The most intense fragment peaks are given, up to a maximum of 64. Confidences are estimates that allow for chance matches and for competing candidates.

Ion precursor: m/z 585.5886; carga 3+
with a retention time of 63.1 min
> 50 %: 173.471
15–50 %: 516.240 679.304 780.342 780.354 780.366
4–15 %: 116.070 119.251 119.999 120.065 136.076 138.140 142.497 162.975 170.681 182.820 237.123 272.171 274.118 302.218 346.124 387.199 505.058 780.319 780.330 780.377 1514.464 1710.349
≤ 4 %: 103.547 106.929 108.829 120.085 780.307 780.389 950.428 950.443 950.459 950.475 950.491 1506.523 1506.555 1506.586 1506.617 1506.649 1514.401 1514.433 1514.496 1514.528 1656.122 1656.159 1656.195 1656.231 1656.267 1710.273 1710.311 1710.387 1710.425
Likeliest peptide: DWSEEASGITYEDRP, probability 99%
Molecular formula: C75H107N19O30
Theoretical neutral mass: 1753.7431 Da
Precursor mass error: +0.5 ppm
Share of listed intensity explained: 32%
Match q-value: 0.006
Organism: Homo sapiens
Order not shown by the fragments: D1-S7, G8-I9
Assignments:
116.070	y1+
136.076	Y immonium
272.171	y2+
274.118	a2+
346.124	SEE internal
387.199	y3+
516.240	y4+
679.304	y5+
780.354	y6+
950.459	y8+

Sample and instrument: The specimen is from Homo sapiens. Recorded for this sample: material: B lymphoblastoid cells (EBV-transformed), HLA-DQ8 immunopurified peptides; extract: anti-HLA-DQ immunoaffinity, acid elution. Was there a digestion step? No, the peptides were measured without protease treatment. Acquisition instrument: Orbitrap Fusion.